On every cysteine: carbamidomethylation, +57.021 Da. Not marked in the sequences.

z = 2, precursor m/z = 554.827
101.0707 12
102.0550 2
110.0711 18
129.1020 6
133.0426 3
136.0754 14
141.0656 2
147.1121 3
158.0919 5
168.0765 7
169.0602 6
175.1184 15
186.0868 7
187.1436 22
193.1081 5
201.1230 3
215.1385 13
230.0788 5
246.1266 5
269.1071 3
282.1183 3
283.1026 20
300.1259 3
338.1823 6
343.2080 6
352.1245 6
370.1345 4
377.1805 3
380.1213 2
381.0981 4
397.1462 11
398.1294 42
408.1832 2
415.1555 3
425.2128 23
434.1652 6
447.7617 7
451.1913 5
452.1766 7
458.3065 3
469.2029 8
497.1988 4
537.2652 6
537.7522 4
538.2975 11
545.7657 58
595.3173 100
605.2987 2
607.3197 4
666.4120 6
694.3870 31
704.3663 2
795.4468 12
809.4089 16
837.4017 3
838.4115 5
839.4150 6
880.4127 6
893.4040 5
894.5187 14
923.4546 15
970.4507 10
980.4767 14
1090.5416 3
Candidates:
* TLVEAHVIAR [99%]
Modifications: none
Chemical formula: C49H85N15O14
Matched intensity: 17%
Cleavages seen: 5 of 9
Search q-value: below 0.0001
Observed mass: 1107.639 Da
Residues the ladder does not order: T1-L2, A5-H6, V7-A9
Annotation: 187.1436 = a2, 110.0711 = immonium H, 175.1184 = y1, 894.5187 = y8, 215.1385 = b2, 795.4468 = y7, 447.7617 = y8^2, 666.4120 = y6, 158.0919 = y1-NH3, 458.3065 = y4, 102.0550 = immonium E
Looks chimeric with: QGNDVGLSYR, charge 2, m/z 554.77; its peaks: 186.0868 = b2, 338.1823 = y2, 415.1555 = b4, 425.2128 = y3, 538.2975 = y4, 595.3173 = y5, 694.3870 = y6, 923.4546 = y8, 980.4767 = y9

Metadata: Protease for the digest: trypsin. Measured on Orbitrap Exploris 480 (HCD).